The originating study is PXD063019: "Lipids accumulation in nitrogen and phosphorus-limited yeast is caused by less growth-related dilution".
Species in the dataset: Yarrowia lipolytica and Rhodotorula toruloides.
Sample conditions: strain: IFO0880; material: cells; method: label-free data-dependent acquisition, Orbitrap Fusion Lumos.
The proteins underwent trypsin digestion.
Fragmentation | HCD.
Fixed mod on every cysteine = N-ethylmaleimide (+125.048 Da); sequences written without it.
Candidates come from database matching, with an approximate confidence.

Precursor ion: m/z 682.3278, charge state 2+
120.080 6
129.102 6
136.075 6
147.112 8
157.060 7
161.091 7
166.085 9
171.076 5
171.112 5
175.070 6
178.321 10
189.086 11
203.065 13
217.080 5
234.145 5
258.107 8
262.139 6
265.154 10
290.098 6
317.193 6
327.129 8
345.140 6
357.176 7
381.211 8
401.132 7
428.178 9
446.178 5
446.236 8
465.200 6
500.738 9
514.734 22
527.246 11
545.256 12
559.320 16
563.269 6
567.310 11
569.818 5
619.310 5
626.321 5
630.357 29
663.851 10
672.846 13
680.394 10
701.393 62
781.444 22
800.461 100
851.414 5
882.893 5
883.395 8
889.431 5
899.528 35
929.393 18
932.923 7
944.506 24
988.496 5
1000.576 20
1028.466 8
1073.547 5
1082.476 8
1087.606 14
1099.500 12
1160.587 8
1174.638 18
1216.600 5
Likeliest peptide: TANVQEGDNVAVF - medium
Precursor neutral mass: 1362.641 Da
Matched peaks: 166.085 (y1) | 265.154 (y2) | 929.393 (b9) | 1028.466 (b10) | 1099.500 (b11) | 1082.476 (b11-NH3) | 120.080 (F immonium)